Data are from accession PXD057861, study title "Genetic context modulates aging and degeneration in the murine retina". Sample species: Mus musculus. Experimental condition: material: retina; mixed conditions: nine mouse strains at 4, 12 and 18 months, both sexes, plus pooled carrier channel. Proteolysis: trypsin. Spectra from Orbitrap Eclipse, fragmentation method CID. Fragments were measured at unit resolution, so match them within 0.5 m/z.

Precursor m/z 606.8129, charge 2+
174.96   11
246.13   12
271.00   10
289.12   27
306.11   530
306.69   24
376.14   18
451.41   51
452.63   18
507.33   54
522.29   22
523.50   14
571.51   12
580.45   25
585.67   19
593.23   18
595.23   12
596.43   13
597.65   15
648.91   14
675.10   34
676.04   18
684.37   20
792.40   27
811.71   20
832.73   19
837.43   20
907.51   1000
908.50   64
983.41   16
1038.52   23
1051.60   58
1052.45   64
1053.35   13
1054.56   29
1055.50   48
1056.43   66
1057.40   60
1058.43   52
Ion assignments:
306.11: y2+ +MR
507.33: b2+ +(+304.21)-AM
792.40: b4+ +VW
907.51: b5+ +D
1038.52: b6+ +M
289.12: y2-NH3+
908.50: b5+ isotope
Matches:
  (+304.21)-AMVWDMR 95%
Mods: a TMTpro tag on the N-terminus | Formula: C47[13C]7H86N12[15N]2O13S2 | Error: -0.3 ppm | Intensity explained: 67% | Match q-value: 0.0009 | Protein: Guanine nucleotide-binding protein subunit beta-5 (Gnb5, P62881) | Residues: 263-269 | Precursor neutral mass: 1211.611 Da | Order not fixed by the main ion series: A1-M2, V3-W4